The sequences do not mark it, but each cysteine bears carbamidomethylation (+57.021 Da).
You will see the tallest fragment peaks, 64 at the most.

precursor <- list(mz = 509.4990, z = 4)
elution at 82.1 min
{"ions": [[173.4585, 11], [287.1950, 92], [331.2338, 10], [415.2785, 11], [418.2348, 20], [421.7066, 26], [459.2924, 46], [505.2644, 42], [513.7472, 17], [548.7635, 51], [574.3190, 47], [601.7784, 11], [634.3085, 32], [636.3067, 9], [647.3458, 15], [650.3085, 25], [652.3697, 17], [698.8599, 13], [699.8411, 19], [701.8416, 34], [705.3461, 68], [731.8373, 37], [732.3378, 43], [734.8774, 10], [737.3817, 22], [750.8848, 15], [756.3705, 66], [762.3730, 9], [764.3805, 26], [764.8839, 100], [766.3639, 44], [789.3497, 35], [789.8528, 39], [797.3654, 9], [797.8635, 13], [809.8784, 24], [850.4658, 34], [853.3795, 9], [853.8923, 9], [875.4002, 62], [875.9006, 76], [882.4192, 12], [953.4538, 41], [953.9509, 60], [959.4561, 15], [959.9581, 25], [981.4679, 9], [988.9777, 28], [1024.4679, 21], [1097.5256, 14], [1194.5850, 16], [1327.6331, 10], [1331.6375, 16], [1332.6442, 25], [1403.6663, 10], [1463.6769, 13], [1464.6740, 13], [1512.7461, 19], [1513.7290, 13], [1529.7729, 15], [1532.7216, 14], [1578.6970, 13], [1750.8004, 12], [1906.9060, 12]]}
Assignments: {"z2+": 287.1950, "c3+": 331.2338, "z3+": 418.2348, "z7++": 421.7066, "c4+": 459.2924, "z4+": 505.2644, "z9++": 513.7472, "c5+": 574.3190, "z5+": 634.3085, "z11++": 650.3085, "c12++": 701.8416, "z6+": 705.3461, "z12++": 731.8373, "z12++ M+1": 732.3378, "c6+": 737.3817, "c13++": 766.3639, "z13++": 789.3497, "z13++ M+1": 789.8528, "c14++": 809.8784, "c7+": 850.4658, "z14++": 853.3795, "c15++": 875.4002, "c15++ M+1": 875.9006, "c16++": 953.4538, "c16++ M+1": 953.9509, "z16++": 959.4561, "z16++ M+1": 959.9581, "c9+": 1097.5256, "c10+": 1194.5850, "c11+": 1331.6375, "c11+ M+1": 1332.6442, "z12+H+": 1463.6769, "z12+H+ M+1": 1464.6740, "z13+H+": 1578.6970}
Sequence: TIVQDYICSPHAESMRK - 99%
PTMs: only the fixed ones | Theoretical neutral mass: 2033.9663 Da | Intensity explained: 66% | Bonds covered: 15 of 16 | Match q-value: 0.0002 | From protein: Ras-specific guanine nucleotide-releasing factor 2 (Rasgrf2, P70392) | Species: Mus musculus | Neutral mass: 2033.967 Da | Order not shown by the fragments: I2-V3

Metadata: The sample was obtained from Mus musculus. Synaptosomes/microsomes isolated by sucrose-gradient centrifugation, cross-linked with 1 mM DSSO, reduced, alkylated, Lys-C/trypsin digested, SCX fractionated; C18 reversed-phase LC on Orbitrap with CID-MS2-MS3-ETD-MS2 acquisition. The sample: run type: fraction series; strain: C57BL/6; material: hippocampus; extract: synaptosome fraction; treatment: DSSO cross-linking; fraction: SCX fraction 18. Protein digestion was performed with trypsin. Which instrument and fragmentation? LTQ Orbitrap Elite and ETD.